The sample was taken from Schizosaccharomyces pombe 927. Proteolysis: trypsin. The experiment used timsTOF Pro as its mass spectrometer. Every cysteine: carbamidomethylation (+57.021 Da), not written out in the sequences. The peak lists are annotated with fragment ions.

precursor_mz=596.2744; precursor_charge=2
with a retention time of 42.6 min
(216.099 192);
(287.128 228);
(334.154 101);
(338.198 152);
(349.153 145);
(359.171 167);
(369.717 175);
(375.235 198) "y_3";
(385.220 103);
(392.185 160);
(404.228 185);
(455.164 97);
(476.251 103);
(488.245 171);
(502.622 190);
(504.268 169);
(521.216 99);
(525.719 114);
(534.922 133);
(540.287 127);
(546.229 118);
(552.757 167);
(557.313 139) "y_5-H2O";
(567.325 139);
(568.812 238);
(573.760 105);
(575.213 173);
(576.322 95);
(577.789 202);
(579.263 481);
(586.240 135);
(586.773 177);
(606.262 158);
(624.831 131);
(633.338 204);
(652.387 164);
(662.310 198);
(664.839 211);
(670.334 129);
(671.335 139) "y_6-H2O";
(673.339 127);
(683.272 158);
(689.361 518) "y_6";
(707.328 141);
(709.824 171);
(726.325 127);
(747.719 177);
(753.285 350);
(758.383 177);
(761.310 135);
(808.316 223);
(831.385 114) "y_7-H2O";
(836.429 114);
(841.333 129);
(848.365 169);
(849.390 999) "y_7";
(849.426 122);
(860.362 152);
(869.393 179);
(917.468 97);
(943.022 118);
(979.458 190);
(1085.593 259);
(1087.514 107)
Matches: {"DGGICNEAISR": "90%"}
Modified residues: only the fixed ones
Formula: C46H78N16O19S
Error: -0.6 ppm
Matched intensity: 18%
Bond coverage: 3 of 10
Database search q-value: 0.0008
Protein match: Multifunctional tryptophan biosynthesis protein (trp1, Q92370)
Order not fixed by the main ion series: D1-I4, N6-A8, I9-R11